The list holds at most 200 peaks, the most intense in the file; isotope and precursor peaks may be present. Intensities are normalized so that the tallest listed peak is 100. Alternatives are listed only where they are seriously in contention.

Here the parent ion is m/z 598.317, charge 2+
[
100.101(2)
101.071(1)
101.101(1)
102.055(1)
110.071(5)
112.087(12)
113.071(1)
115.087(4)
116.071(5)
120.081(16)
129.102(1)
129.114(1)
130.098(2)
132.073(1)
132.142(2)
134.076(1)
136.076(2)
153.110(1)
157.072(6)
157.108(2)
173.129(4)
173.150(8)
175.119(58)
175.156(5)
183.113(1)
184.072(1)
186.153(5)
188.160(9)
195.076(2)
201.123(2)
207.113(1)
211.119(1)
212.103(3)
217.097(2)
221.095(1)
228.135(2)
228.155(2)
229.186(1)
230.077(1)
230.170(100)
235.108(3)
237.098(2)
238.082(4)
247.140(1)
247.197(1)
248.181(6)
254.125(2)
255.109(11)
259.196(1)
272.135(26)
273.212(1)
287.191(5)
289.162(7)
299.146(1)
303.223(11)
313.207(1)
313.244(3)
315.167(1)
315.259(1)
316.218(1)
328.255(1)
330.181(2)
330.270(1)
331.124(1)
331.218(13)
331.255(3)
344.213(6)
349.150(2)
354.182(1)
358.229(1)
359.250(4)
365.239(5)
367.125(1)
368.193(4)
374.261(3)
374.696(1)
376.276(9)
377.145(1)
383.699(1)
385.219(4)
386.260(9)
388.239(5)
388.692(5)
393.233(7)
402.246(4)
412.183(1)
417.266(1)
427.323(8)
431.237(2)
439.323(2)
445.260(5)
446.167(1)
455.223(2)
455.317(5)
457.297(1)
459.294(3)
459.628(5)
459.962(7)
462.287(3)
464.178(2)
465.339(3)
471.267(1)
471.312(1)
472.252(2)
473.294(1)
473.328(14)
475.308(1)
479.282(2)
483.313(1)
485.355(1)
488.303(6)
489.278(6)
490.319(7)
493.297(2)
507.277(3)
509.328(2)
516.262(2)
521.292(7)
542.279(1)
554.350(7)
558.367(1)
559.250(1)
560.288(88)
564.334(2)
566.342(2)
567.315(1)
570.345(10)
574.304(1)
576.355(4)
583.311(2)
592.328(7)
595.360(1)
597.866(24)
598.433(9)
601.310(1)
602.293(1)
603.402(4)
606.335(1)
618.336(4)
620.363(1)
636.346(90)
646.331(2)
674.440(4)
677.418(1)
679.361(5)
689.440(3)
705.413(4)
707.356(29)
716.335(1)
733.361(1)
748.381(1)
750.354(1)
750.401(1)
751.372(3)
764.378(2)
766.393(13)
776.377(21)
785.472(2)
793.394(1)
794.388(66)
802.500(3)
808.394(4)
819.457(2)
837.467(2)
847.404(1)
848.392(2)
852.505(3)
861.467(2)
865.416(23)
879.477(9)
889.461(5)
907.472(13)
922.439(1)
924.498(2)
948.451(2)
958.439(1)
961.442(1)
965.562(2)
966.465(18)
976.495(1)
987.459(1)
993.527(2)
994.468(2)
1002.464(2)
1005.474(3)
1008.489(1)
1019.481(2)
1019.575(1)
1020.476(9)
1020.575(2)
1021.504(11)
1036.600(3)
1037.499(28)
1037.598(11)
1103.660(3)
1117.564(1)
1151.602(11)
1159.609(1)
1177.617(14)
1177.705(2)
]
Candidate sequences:
1) [+229.1629]-TGGDFSINR (very high, 99%)
Modified residues: a TMT 6/10/11-plex tag on the N-terminus
Molecular formula: C48[13C]4H83N14[15N]O17
Calculated monoisotopic mass: 1194.6196 Da
Matched intensity: 56%
Protein: Uncharacterized leukocidin-like protein 1 (SAV2004, Q99SN8)
Taxon: Staphylococcus aureus
Stretches of unproven order: none
Marked peaks:
175.119,y1+
289.162,y2+
402.246,y3+
489.278,y4+
636.346,y5+
751.372,y6+
808.394,y7+
865.416,y8+
331.218,b1+
388.239,b2+
445.260,b3+
560.288,b4+
707.356,b5+
794.388,b6+
907.472,b7+
157.108,y1-H2O+
272.135,y2-NH3+
385.219,y3-NH3+
471.267,y4-H2O+
472.252,y4-NH3+
618.336,y5-H2O+
733.361,y6-H2O+
847.404,y8-H2O+
848.392,y8-NH3+
542.279,b4-H2O+
776.377,b6-H2O+
889.461,b7-H2O+
303.223,a1+
417.266,a3+
679.361,a5+
766.393,a6+
879.477,a7+
173.129,internal SI-CO
183.113,internal SI-H2O
201.123,internal SI
207.113,internal FS-CO
217.097,internal FS-H2O
228.135,internal IN
230.077,internal GGD
235.108,internal FS
315.167,internal SIN
377.145,internal GGDF
112.087,imm R-NH3
120.081,imm F
129.114,imm R
230.170,cleaved tag

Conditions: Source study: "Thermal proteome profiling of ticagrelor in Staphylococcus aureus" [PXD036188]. Species of origin: Staphylococcus aureus. The protease used was trypsin. Measurements were performed with Q Exactive as the instrument.